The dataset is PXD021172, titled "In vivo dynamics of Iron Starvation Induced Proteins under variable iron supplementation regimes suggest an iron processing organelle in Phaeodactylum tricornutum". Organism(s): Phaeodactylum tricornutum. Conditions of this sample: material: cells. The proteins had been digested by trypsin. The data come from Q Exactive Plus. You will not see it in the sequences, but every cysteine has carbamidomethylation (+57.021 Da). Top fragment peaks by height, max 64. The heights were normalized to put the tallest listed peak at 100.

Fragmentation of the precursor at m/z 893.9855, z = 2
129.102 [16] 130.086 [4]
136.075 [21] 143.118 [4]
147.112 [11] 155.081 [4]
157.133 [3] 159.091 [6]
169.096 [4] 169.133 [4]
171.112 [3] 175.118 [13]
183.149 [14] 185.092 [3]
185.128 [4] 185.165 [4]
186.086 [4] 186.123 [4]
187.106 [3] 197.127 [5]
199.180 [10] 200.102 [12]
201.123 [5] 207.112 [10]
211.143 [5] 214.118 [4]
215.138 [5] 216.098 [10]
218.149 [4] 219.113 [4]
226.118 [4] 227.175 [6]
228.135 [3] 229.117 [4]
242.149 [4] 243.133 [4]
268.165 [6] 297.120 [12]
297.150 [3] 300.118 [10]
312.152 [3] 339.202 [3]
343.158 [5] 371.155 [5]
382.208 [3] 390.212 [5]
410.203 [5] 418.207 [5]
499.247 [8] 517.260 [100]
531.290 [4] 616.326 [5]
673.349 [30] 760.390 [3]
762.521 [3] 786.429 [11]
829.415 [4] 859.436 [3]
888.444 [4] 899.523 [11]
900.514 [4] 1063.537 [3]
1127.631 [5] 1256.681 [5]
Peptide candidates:
- GAAFALEEVILGVPSDAK | 99%
Modified residues: none; Formula: C81H131N19O26; Mass error: +2.9 ppm; Matched intensity: 64%; Bond coverage: 11 of 17; From protein: ER membrane protein complex subunit 2 (PTTT1_LOCUS43614, A0A8J9TVU8); Protein positions: 123-140; Taxon: Phaeodactylum tricornutum; Measured neutral mass: 1785.956 Da; Residues whose order the peaks leave open: G1-A3, F4-A5, E8-V9, P14-D16
Interpreted peaks: [(147.11, "y1+"), (218.15, "y2+"), (517.26, "y5+"), (616.33, "y6+"), (673.35, "y7+"), (786.43, "y8+"), (899.52, "y9+"), (1127.63, "y11+"), (200.10, "b3+"), (418.21, "b5+"), (531.29, "b6+"), (888.44, "b9+"), (129.10, "y1-H2O+"), (130.09, "y1-NH3+"), (201.12, "y2-NH3+"), (499.25, "y5-H2O+"), (390.21, "a5+"), (143.12, "internal LG-CO"), (157.13, "internal AL-CO"), (169.13, "internal VP-CO"), (171.11, "internal LG"), (185.09, "internal PS"), (185.13, "internal AL"), (197.13, "internal VP"), (199.18, "internal IL-CO"), (215.14, "internal LE-CO"), (219.11, "internal AF"), (227.18, "internal IL"), (229.12, "internal EV"), (243.13, "internal LE"), (300.12, "internal PSD"), (371.16, "internal PSDA")]